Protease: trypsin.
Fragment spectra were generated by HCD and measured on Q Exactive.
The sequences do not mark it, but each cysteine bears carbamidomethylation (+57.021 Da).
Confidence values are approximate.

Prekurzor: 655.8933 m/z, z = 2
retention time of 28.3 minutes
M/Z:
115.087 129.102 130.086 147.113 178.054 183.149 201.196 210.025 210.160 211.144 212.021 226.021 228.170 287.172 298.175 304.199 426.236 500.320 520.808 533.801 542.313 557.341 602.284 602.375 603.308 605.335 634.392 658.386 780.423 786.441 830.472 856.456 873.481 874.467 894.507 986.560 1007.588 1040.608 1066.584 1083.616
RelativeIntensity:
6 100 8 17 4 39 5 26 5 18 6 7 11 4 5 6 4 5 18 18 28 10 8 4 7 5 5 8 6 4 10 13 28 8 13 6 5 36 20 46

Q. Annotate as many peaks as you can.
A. 129.10: y1-H2O | 130.09: y1-NH3 | 147.11: y1 | 210.16: b2-H2O | 211.14: b2-NH3 | 228.17: b2 | 287.17: y2-NH3 | 298.18: internal-PIS | 304.20: y2 | 426.24: internal-PISQ | 500.32: y4 | 533.80: y10-NH3²⁺ | 542.31: y10²⁺ | 557.34: y5 | 658.39: y6 | 786.44: y7 | 856.46: y8-NH3 | 873.48: y8 | 986.56: y9 | 1007.59: b10 | 1066.58: y10-NH3 | 1083.62: y10

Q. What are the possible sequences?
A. KVPISQTGPVR(cit)K - 90%

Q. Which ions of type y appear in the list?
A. y1, y2, y4, y5, y6, y7, y8, y9 and y10.

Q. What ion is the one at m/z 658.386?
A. At m/z 658.386 the ion is y6, which denotes the last 6 residues (TGPVRK), charge 1+.